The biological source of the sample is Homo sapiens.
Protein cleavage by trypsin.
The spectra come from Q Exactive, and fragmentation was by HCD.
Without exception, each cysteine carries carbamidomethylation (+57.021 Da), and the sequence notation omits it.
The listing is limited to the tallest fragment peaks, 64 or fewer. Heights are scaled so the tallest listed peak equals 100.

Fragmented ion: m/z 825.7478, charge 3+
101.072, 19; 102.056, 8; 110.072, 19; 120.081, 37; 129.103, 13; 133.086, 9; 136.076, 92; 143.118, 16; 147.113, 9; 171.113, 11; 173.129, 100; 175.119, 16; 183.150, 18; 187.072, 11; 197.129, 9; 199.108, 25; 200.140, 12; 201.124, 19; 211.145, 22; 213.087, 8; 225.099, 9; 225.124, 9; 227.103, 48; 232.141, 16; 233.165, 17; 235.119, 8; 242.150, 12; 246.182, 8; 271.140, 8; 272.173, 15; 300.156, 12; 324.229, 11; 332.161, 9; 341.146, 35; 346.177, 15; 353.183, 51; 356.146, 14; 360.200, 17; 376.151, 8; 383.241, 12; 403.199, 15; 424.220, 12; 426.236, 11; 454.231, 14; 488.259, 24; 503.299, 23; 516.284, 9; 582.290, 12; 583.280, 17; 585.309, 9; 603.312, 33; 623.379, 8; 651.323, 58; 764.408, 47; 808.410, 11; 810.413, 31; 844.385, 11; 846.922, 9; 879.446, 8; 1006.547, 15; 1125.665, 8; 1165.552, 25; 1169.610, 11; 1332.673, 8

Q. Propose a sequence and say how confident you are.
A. SLPENIQFDVYYK[GG]LYQQGR, 99%

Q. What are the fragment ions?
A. 101.07 is Imm-Q, 102.06 is Imm-E, 120.08 is Imm-F, 136.08 is Imm-Y, 173.13 is a2, 175.12 is y1, 201.12 is b2, 232.14 is y2, 341.15 is int PEN, 360.20 is y3, 454.23 is int LPEN, 488.26 is y4, 582.29 is int PENIQ, 585.31 is y8(2+), 651.32 is y5, 764.41 is y6, 1006.55 is y7, 1169.61 is y8, 1332.67 is y9

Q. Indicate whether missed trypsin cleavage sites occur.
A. None.

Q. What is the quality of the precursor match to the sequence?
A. The mass error is -0.6 ppm, as the calculated m/z is 825.7483.

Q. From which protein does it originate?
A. Amyloid protein-binding protein 2 (APPBP2, Q92624), residues 34 to 52.

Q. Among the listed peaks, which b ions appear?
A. b2.